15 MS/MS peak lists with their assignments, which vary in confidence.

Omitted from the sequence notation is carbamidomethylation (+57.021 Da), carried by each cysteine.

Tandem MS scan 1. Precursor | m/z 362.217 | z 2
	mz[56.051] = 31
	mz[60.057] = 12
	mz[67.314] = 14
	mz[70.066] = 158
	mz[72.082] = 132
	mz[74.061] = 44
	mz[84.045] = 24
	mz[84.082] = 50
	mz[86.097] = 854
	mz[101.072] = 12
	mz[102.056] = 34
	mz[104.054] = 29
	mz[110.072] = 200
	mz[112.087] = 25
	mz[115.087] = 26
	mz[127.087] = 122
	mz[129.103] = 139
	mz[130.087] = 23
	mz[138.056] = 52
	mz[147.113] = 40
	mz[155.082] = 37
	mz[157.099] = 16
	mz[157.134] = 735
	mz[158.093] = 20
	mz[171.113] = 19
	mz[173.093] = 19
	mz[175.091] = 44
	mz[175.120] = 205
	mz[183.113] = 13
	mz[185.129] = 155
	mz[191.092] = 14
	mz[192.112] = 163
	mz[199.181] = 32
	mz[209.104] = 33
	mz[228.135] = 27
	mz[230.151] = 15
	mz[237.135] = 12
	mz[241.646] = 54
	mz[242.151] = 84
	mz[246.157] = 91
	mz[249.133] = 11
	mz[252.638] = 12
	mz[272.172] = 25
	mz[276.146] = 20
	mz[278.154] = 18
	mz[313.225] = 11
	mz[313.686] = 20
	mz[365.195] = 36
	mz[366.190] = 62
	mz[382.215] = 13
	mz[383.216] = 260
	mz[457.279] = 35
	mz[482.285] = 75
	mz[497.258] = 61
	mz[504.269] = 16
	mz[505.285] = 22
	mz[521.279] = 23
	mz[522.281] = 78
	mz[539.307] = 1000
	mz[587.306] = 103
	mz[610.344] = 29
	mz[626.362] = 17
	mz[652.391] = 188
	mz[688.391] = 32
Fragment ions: {"y5": 539.307, "imm. L/I": 86.097, "a2": 157.134, "y3": 383.216, "y1": 175.120, "imm. H": 110.072, "y6": 652.391, "b2": 185.129, "internal GV-CO": 129.103, "imm. V": 72.082, "y2": 246.157, "b3": 242.151, "y5-NH3": 522.281, "y4": 482.285, "y3-NH3": 366.190, "y4++": 241.646, "internal GVHA": 365.195, "internal HA": 209.104, "imm. R-NH3": 112.087, "y1-NH3": 158.093, "internal LG": 171.113, "internal GV": 157.099, "internal VH": 237.135}
Candidate peptides: {"ALGVHAR": 0.90}
Elemental formula: C31H54N12O8; Explained intensity: 75%; Precursor neutral mass: 722.419 Da

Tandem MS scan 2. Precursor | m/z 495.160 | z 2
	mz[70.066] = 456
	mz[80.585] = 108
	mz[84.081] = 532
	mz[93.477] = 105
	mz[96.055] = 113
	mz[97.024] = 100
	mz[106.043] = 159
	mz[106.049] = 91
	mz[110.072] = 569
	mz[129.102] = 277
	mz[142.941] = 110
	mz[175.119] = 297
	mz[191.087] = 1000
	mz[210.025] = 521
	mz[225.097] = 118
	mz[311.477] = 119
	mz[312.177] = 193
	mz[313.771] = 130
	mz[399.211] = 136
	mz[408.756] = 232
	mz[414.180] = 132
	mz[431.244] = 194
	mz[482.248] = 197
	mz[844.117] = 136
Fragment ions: none made
Candidate peptides: no peptide assigned
Precursor neutral mass: 988.305 Da

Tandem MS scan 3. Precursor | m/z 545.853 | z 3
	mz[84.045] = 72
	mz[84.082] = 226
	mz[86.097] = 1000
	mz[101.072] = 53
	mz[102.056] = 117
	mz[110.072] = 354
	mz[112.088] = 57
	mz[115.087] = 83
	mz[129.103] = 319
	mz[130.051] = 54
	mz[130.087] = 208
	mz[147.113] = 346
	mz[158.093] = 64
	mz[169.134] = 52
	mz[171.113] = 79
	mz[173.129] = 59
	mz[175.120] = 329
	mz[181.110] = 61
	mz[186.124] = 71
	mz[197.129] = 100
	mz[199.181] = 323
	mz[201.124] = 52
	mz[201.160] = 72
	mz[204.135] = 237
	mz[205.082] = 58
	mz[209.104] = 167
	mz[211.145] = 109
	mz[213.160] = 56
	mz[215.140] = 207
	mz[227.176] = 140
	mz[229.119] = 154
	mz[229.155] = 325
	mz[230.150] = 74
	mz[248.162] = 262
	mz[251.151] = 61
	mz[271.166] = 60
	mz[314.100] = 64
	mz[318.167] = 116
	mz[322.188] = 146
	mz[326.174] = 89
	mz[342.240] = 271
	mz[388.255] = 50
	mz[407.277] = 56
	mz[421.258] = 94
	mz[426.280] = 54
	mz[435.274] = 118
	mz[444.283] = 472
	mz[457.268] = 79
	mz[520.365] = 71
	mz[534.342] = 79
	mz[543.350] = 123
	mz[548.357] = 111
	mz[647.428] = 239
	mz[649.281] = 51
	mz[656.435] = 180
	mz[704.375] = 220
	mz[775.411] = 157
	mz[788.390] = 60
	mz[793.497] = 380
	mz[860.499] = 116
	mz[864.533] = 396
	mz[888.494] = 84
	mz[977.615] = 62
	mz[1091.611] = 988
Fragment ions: none made
Candidate peptides: no peptide assigned
Precursor neutral mass: 1634.537 Da

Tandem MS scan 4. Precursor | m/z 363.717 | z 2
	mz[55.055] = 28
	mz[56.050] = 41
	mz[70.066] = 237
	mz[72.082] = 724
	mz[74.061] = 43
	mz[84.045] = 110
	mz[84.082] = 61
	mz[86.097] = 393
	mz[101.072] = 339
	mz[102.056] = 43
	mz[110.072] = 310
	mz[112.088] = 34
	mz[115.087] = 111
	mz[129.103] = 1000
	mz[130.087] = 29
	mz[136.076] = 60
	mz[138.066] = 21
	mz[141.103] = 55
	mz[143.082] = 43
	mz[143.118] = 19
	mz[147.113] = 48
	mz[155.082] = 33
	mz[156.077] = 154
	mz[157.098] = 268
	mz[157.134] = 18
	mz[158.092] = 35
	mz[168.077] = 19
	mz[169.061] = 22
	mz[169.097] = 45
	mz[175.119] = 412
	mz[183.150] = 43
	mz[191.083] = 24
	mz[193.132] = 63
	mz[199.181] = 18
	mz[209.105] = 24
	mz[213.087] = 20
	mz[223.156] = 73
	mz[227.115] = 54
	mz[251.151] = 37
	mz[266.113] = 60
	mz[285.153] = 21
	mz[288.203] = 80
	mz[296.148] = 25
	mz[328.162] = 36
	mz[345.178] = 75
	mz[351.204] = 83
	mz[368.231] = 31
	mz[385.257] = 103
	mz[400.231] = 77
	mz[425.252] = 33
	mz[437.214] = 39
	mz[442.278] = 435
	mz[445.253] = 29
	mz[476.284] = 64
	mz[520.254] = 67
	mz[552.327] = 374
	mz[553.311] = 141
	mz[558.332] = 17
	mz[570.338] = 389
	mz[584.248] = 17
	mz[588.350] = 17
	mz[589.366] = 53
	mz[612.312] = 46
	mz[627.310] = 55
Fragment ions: {"a2": 129.103, "imm. V": 72.082, "y4": 442.278, "y1": 175.119, "imm. L/I": 86.097, "y5": 570.338, "imm. Q": 101.072, "b2": 157.098, "imm. P": 70.066, "y5-NH3": 553.311, "imm. Q-NH3": 84.045, "y3": 385.257, "y2": 288.203, "y1-NH3": 158.092, "imm. R-NH3": 112.088, "internal GP": 155.082, "y4-NH3": 425.252, "y3-NH3": 368.231, "b3": 285.153}
Candidate peptides: {"GVQGPIR": 0.75}
Precursor neutral mass: 725.419 Da

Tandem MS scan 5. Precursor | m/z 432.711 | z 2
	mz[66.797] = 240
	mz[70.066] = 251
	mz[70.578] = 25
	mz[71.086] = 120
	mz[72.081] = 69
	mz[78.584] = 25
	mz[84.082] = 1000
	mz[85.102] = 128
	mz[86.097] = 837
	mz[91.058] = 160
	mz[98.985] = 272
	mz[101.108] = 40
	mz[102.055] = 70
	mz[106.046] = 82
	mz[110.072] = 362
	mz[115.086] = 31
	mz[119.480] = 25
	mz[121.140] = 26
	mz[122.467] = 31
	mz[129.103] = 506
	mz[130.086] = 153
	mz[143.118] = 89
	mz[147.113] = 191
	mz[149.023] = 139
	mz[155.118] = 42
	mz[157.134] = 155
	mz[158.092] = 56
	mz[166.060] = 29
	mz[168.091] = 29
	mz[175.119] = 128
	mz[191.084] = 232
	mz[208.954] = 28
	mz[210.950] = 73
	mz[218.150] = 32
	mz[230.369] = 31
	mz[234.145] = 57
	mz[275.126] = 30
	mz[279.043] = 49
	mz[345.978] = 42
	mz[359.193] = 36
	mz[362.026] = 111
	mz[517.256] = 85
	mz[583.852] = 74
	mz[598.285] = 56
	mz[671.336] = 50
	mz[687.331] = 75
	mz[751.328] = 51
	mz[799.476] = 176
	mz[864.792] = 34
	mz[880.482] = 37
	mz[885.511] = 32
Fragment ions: none made
Candidate peptides: unknown
Precursor neutral mass: 863.407 Da

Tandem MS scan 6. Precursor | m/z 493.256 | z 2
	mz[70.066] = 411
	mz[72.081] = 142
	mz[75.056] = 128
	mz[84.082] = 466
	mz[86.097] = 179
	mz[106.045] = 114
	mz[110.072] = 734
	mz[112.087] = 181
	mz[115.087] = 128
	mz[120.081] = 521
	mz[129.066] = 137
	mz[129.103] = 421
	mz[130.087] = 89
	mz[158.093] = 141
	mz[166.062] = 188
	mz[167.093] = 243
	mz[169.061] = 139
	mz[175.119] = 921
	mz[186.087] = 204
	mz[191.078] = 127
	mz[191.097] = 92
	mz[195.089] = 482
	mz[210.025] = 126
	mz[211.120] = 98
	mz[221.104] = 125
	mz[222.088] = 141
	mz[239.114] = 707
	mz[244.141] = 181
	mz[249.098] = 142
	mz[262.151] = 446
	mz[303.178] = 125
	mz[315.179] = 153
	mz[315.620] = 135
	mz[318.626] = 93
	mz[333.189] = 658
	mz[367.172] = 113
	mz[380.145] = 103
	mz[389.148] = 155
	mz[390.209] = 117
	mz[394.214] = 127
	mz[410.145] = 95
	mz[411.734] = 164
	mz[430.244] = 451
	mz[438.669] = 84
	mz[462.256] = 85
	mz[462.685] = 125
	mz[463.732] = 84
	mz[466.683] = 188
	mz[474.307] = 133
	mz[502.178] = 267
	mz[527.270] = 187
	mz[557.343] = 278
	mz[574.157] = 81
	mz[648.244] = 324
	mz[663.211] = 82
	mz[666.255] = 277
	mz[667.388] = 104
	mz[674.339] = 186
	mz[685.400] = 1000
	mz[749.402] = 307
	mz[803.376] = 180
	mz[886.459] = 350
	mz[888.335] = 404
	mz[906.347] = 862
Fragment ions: none made
Candidate peptides: unidentified
Precursor neutral mass: 984.497 Da

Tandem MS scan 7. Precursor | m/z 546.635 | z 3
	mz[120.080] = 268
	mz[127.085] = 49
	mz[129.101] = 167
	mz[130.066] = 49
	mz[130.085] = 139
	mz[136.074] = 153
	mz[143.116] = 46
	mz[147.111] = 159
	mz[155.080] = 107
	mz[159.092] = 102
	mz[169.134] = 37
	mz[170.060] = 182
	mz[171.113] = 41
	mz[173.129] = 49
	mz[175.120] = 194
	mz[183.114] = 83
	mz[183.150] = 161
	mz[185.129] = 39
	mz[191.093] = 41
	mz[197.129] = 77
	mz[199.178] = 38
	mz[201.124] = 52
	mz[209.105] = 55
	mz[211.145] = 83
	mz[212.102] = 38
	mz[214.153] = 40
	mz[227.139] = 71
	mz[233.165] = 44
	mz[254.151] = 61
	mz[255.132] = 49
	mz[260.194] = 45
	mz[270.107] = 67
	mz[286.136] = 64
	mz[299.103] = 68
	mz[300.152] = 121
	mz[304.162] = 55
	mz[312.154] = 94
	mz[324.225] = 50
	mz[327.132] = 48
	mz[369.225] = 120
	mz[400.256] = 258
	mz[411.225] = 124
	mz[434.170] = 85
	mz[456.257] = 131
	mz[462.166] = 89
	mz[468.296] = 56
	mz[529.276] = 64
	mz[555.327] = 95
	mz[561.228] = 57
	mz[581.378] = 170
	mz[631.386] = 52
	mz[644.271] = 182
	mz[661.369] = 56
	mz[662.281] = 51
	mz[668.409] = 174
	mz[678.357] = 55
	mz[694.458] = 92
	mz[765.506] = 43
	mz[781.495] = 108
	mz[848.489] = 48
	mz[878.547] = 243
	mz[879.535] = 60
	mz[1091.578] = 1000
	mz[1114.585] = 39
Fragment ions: none made
Candidate peptides: unknown
Precursor neutral mass: 1636.883 Da

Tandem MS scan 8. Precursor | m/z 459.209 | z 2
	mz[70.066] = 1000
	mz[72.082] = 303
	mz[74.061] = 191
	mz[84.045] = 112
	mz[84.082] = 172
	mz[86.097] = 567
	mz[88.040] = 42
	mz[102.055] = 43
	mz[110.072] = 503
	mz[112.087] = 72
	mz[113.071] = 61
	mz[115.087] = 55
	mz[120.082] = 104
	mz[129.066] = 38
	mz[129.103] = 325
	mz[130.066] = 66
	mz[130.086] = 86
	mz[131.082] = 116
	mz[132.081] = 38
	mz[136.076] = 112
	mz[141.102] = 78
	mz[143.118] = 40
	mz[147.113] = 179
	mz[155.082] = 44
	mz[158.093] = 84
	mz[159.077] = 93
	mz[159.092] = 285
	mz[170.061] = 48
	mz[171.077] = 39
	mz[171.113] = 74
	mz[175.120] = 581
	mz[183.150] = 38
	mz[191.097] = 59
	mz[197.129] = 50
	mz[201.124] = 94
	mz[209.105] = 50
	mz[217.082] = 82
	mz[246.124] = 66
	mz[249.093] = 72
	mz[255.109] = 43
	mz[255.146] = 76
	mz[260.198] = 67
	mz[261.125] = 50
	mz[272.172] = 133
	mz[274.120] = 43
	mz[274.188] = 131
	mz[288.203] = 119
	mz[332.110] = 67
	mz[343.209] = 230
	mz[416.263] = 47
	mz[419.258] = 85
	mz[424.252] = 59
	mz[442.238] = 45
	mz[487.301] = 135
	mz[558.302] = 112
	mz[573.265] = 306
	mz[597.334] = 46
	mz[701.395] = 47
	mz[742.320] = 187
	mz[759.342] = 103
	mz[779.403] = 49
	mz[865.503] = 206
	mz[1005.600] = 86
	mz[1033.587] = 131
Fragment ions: none made
Candidate peptides: not identified
Precursor neutral mass: 916.403 Da

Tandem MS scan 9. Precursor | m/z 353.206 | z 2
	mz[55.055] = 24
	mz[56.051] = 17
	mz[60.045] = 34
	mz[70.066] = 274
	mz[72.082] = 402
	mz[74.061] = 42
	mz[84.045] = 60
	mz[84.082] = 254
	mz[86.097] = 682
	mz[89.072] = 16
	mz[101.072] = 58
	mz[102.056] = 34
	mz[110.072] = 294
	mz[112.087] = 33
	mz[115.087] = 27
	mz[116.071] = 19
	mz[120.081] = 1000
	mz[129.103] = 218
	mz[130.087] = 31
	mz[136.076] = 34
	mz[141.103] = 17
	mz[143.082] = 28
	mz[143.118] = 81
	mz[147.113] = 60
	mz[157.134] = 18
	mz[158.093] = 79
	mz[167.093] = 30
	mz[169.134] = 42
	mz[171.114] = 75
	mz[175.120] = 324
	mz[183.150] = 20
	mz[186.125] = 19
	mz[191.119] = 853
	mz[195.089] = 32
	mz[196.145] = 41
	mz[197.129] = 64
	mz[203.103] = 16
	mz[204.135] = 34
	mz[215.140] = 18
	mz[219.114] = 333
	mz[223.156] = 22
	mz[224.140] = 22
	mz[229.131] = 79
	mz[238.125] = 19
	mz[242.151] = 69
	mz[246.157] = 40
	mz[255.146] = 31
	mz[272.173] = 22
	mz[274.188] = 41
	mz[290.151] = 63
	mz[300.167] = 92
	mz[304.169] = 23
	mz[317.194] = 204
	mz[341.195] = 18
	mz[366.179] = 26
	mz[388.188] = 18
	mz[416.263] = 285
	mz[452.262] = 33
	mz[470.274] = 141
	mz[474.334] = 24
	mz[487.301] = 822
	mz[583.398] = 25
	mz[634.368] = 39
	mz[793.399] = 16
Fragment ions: {"imm. F": 120.081, "a2": 191.119, "y5": 487.301, "imm. V": 72.082, "b2": 219.114, "y1": 175.120, "y4": 416.263, "y3": 317.194, "y5-NH3": 470.274, "y3-NH3": 300.167, "internal AV-CO": 143.118, "y1-NH3": 158.093, "y2-NH3": 229.131, "internal AV": 171.114, "internal AVA": 242.151, "b3": 290.151, "y2": 246.157, "y6": 634.368, "imm. R-NH3": 112.087, "internal AA": 143.082, "internal AA-CO": 115.087}
Candidate peptides: {"AFAVAAR": 0.95}
Elemental formula: C32H52N10O8; Explained intensity: 64%; Precursor neutral mass: 704.397 Da

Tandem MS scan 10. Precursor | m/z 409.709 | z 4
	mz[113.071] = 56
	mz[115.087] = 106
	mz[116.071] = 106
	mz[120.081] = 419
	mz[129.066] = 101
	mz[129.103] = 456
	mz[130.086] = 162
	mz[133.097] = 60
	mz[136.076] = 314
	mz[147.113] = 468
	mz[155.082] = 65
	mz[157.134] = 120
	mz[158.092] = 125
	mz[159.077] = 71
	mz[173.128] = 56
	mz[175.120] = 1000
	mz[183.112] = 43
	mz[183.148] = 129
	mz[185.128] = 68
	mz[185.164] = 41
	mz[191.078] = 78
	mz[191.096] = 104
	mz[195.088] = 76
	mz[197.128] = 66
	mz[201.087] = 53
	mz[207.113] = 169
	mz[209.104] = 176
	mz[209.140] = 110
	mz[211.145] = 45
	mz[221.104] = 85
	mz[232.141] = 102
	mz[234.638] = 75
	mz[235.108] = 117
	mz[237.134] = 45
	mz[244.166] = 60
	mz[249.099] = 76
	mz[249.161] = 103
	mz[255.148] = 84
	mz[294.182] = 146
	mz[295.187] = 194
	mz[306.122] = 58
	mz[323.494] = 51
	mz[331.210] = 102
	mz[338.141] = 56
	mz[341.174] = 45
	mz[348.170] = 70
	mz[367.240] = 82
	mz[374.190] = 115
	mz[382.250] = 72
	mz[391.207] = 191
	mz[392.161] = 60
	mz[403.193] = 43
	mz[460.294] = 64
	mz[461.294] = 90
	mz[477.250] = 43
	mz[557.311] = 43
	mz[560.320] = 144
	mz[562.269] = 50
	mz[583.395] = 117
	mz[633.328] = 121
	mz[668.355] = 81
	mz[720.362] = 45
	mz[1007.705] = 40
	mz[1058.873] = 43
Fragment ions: none made
Candidate peptides: no peptide assigned
Precursor neutral mass: 1634.807 Da

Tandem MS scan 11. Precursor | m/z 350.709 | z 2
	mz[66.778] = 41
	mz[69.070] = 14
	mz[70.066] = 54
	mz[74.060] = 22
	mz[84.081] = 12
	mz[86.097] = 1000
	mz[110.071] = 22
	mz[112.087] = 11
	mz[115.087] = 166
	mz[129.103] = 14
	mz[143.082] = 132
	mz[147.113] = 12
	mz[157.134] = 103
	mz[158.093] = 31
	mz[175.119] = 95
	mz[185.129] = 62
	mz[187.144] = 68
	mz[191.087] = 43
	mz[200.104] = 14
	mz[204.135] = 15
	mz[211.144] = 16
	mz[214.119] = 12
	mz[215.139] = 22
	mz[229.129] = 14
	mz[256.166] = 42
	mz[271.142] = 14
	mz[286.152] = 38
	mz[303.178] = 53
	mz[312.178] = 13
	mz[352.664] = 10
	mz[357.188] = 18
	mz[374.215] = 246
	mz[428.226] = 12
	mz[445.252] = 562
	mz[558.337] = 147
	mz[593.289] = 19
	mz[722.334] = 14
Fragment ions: {"imm. L/I": 86.097, "y5": 445.252, "y4": 374.215, "a2": 115.087, "y6": 558.337, "b2": 143.082, "internal AI-CO": 157.134, "y1": 175.119, "internal AI": 185.129, "y3": 303.178, "b3": 256.166, "y3-NH3": 286.152, "y1-NH3": 158.093, "y4-NH3": 357.188, "internal AAGA": 271.142, "internal AAG": 200.104, "y2-NH3": 229.129, "y5-NH3": 428.226, "imm. R-NH3": 112.087}
Candidate peptides: {"AAIAAGAR": 0.80}
Precursor neutral mass: 699.403 Da

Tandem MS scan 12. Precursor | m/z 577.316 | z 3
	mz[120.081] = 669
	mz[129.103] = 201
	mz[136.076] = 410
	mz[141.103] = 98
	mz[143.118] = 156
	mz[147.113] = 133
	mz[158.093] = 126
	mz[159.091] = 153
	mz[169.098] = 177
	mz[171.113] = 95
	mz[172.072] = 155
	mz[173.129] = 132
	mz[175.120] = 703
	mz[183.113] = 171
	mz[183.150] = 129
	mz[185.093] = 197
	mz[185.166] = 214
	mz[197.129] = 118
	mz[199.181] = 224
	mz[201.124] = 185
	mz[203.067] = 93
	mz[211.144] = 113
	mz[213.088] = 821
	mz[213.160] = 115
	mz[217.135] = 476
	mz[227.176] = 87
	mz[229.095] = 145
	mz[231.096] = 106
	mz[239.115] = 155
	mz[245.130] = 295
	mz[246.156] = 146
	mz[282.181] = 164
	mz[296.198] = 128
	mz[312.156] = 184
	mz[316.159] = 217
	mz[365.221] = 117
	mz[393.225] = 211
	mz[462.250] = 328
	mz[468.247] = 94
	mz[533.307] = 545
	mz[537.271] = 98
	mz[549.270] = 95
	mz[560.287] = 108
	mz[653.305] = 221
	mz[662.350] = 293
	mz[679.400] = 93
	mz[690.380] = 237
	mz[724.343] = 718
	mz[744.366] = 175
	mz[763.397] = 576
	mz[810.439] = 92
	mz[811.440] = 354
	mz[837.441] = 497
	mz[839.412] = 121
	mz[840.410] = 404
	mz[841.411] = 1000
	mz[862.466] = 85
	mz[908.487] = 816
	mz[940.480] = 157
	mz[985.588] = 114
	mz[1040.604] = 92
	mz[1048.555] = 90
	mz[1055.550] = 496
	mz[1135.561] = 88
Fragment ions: none made
Candidate peptides: not identified
Precursor neutral mass: 1728.926 Da

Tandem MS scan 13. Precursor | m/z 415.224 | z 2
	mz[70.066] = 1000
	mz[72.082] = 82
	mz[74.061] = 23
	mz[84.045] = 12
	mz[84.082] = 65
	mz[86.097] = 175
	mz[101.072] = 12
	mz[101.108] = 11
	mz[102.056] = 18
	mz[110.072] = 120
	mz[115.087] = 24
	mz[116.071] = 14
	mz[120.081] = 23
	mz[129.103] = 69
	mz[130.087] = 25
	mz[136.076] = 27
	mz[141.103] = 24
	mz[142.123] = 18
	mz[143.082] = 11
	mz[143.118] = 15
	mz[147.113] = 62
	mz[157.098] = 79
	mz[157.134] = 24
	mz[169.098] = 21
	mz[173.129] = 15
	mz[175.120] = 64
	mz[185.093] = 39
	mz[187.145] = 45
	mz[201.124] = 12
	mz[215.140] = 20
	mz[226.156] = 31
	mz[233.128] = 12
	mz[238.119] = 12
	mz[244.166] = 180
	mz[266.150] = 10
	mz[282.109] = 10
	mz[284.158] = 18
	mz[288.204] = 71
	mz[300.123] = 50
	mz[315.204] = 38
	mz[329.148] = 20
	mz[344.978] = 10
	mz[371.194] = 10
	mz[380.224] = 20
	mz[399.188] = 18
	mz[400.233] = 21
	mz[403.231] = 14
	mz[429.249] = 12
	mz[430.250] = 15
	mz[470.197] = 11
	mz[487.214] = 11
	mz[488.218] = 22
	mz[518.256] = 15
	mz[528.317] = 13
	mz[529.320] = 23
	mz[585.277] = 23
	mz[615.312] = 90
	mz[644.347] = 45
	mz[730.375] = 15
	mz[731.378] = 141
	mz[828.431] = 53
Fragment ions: {"imm. P": 70.066, "imm. L/I": 86.097, "y5": 615.312, "y2": 288.204, "y1": 175.120, "a2": 187.145, "imm. T": 74.061, "b2": 215.140, "y4": 518.256, "y3": 403.231}
Candidate peptides: {"ITPDDIR": 0.65}
Precursor neutral mass: 828.433 Da

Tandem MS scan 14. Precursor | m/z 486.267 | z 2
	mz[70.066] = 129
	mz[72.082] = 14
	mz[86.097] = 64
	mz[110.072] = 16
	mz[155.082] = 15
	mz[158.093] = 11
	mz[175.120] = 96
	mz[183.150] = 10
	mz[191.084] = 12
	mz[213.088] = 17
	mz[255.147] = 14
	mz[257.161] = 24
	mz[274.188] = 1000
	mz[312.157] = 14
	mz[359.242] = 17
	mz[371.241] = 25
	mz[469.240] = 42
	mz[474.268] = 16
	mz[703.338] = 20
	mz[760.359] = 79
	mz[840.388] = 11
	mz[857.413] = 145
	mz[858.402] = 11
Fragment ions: none made
Candidate peptides: none found
Precursor neutral mass: 970.519 Da

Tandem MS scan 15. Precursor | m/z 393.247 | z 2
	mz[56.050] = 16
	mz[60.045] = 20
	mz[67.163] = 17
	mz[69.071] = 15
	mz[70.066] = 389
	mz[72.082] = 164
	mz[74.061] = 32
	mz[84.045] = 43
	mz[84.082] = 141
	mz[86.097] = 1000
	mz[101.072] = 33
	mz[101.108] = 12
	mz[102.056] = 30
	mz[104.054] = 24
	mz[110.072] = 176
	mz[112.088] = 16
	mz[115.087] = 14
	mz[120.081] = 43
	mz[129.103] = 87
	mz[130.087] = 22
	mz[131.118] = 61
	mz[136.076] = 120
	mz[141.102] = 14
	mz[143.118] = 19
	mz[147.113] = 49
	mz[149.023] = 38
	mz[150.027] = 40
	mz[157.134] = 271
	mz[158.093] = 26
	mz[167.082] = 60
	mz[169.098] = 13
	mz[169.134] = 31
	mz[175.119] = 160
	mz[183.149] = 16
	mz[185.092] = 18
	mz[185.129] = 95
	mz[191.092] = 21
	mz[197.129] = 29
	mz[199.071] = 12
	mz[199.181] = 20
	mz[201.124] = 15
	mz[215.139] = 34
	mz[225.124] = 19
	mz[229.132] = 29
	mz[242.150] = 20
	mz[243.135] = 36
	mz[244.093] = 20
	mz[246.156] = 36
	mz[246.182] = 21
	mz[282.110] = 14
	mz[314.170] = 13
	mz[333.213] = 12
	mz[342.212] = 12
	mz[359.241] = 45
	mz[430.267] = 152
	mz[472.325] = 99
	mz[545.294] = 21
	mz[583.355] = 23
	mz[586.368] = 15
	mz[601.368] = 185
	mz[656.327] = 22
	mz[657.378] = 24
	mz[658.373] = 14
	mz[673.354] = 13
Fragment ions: {"imm. L/I": 86.097, "a2": 157.134, "y5": 601.368, "y1": 175.119, "y4": 472.325, "b2": 185.129, "y3": 359.241, "imm. E-H2O": 84.045, "y2": 246.156, "internal LE": 243.135, "internal LE-CO": 215.139, "imm. E": 102.056, "y2-NH3": 229.132, "y1-NH3": 158.093, "y5-H2O": 583.355, "internal LE-H2O": 225.124, "imm. R-NH3": 112.088, "b3": 314.170, "y3-NH3": 342.212}
Candidate peptides: {"ALELIAR": 0.50, "LAELLAR": 0.25}
Precursor neutral mass: 784.479 Da

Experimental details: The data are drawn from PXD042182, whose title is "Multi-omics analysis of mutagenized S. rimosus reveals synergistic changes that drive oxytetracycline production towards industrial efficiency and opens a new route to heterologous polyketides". The specimen is from Streptomyces rimosus subsp. rimosus. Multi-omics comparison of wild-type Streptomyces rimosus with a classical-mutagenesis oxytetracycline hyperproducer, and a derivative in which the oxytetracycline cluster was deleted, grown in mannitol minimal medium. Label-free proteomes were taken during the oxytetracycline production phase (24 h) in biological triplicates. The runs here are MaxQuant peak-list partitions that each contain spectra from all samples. The protein sample was treated with trypsin for digestion. The experiment used Q Exactive HF as its mass spectrometer. The peak lists were processed by MaxQuant, which moves fragments of known charge to their 1+ m/z.